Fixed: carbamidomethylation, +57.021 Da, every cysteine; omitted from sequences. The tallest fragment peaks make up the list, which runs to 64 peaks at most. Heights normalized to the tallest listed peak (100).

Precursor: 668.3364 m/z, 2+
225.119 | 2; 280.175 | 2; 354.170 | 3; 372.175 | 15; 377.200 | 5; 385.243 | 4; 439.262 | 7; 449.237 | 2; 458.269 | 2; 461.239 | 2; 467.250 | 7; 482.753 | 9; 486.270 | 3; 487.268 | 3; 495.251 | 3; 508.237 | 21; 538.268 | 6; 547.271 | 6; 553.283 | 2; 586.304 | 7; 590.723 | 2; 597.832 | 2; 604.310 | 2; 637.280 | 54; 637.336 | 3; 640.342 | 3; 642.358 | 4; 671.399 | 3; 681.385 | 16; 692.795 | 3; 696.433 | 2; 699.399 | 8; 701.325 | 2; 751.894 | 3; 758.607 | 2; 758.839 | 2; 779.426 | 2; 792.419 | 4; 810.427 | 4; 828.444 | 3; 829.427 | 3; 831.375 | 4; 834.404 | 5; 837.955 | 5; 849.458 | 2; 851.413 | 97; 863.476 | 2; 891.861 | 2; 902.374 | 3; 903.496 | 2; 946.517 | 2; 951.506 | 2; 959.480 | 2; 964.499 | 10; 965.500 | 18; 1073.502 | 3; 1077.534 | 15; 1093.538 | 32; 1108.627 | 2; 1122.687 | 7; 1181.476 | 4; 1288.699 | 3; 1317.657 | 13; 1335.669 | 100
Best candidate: ELEIK[+86.0368]EMMAR
Estimated probability: 0.90
Other contenders: -
Monoisotopic mass: 1334.6574 Da
Measured neutral mass: 1334.658 Da
Order not shown by the fragments: E1-L2, M8-R10
Peak assignments: 354.17: b3-H2O; 372.18: b3; 377.20: y3; 467.25: b4-H2O; 482.75: y7(2+); 508.24: y4; 538.27: y8-H2O(2+); 547.27: y8(2+); 637.28: y5; 671.40: a5; 681.39: b5-H2O; 699.40: b5; 810.43: b6-H2O; 828.44: b6; 851.41: y6; 959.48: b7; 964.50: y7; 1073.50: b8-NH3; 1093.54: y8; 1335.67: precursor

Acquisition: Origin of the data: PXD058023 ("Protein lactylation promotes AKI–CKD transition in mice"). The sample under study is from Mus musculus. Conditions of this sample: material: kidney. Cleavage enzyme: trypsin. The measurements were made on timsTOF Pro. Note that fragments of known charge are reported as if singly charged.